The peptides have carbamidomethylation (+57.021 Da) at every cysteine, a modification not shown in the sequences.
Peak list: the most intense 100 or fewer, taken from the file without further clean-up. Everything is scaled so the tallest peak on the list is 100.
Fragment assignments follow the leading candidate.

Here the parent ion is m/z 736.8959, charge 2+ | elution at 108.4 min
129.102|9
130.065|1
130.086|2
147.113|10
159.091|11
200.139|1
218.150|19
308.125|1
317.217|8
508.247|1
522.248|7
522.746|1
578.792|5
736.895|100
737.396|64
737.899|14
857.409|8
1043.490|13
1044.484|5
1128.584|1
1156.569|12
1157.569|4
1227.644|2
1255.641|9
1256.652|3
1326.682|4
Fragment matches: 147.11: y1 +K; 218.15: y2 +A; 317.22: y3 +V; 857.41: b9; 1043.49: b10 +W; 522.25: b10^2; 1156.57: b11 +L; 578.79: b11^2; 1255.64: b12 +V; 1326.68: b13 +A; 129.10: y1-H2O; 130.09: y1-NH3; 200.14: y2-H2O; 1128.58: a11; 1227.64: a12; 736.90: precursor^2; 159.09: imm. W; 522.75: b10^2 iso1; 737.40: precursor^2 iso1; 737.90: precursor^2 iso2; 1044.48: b10 iso1; 1157.57: b11 iso1; 1256.65: b12 iso1
Interpretation: LRDEAGGSAWLVAK (0.90)
Modified residues: none | Molecular formula: C65H105N19O20 | Share of listed intensity explained: 99% | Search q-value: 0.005 | Organism: Pseudomonas putida | Neutral mass: 1471.777 Da | Order taken from the database: L1-A9

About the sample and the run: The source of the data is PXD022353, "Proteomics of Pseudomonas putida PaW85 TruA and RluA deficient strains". The sample derives from Pseudomonas putida KT2440. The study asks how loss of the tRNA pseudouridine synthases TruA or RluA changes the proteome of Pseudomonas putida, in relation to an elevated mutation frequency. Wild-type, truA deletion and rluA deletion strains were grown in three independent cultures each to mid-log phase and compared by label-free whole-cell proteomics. Conditions of this sample: strain: PaW85 (KT2440 isogenic); material: whole cells; genotype: truA deletion; medium: M9 glucose + casamino acids; time: mid-log phase. Peptides were generated by digestion with trypsin. Source instrument: LTQ Orbitrap XL.